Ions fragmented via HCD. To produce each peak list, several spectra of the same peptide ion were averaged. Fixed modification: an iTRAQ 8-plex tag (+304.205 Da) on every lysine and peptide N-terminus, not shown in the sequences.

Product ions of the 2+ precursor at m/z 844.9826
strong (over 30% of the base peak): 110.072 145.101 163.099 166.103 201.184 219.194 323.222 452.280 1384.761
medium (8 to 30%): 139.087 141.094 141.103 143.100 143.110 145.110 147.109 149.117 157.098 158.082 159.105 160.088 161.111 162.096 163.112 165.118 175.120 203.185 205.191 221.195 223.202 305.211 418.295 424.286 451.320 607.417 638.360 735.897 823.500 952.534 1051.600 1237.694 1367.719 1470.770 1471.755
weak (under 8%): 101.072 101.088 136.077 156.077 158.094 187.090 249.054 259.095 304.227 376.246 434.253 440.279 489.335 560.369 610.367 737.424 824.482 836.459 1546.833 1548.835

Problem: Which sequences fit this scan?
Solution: FWVESEKR
Reliability: 0.99

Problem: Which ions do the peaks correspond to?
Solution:
ion	m/z
y1	175.120
y2	607.417
y4	823.500
y5	952.534
y6	1051.600
y7	1237.694
b1	452.280
b2	638.360
b3	737.424
y1-NH3	158.094
a1	424.286
a2	610.367
precursor-NH3^2	836.459
intact tag	305.211